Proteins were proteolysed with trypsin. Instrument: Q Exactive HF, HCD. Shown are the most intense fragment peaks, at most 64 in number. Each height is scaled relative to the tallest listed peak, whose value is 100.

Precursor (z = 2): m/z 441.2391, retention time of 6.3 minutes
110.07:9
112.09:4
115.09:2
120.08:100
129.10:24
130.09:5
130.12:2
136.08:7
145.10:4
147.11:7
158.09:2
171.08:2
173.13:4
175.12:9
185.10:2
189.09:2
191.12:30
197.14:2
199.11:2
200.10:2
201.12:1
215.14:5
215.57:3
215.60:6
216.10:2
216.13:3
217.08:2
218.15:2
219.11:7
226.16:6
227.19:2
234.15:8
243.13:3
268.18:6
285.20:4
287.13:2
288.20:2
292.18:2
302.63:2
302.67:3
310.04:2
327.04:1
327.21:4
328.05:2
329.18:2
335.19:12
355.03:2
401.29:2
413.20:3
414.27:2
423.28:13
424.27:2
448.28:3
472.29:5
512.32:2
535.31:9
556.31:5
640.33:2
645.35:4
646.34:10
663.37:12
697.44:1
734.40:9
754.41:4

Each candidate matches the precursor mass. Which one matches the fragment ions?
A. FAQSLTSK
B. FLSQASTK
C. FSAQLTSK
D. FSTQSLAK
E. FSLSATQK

Option A: FAQSLTSK. Number of matched b and y ions: 8 for A, 3 for B, 5 for C, 3 for D and 2 for E.

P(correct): 99%
Matched peaks: 120.08: imm. F, 191.12: a2, 129.10: y1-H2O, 335.19: y3, 663.37: y6, 646.34: y6-NH3, 535.31: y5, 734.40: y7, 234.15: y2, 147.11: y1, 219.11: b2, 130.09: y1-NH3, 215.14: int LT, 645.35: y6-H2O, 173.13: int SL-CO, 448.28: y4, 216.13: y2-H2O, 200.10: int AQ, 216.10: int QS, 329.18: int QSL, 287.13: int AQS, 171.08: int TS-H2O, 189.09: int TS, 201.12: int SL